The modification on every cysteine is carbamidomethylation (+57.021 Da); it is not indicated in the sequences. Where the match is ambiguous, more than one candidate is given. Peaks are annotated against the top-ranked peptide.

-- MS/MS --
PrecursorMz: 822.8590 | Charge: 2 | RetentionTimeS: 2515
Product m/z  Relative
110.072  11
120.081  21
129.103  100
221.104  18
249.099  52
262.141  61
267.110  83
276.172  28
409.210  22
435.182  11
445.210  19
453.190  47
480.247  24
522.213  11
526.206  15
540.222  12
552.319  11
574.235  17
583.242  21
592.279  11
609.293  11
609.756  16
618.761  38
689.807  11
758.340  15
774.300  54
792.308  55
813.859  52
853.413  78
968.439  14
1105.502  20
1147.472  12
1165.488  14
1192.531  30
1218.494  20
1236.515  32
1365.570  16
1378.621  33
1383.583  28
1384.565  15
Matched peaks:
- y2+, 262.14
- y3+, 409.21
- y4+, 480.25
- y5+, 609.29
- y7+, 853.41
- y8+, 968.44
- y9+, 1105.50
- y10+, 1192.53
- y11+, 1378.62
- y11++, 689.81
- y12++, 758.34
- b2+, 267.11
- b3+, 453.19
- b4+, 540.22
- b6+, 792.31
- b9++, 583.24
- b10+, 1236.52
- b10++, 618.76
- b11+, 1383.58
- b2-H2O+, 249.10
- b3-H2O+, 435.18
- b4-H2O+, 522.21
- b6-H2O+, 774.30
- b9-H2O+, 1147.47
- b9-H2O++, 574.24
- b10-H2O+, 1218.49
- b10-H2O++, 609.76
- b11-H2O+, 1365.57
- precursor-H2O++, 813.86
- internal-FK, 276.17
- internal-PFEA, 445.21
- internal-WSHD, 526.21
- internal-PFEAF, 592.28
- imm H, 110.07
- imm F, 120.08
Possible peptides: {"EHWSHDPFEAFKD": "99%"}
Modified residues: none
Molecular formula: C76H97N19O23
Theoretical neutral mass: 1643.7005 Da
Explained intensity: 86%
Order not shown by the fragments: P7-F8, K12-D13

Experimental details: The biological material was derived from Homo sapiens. These are HCD spectra.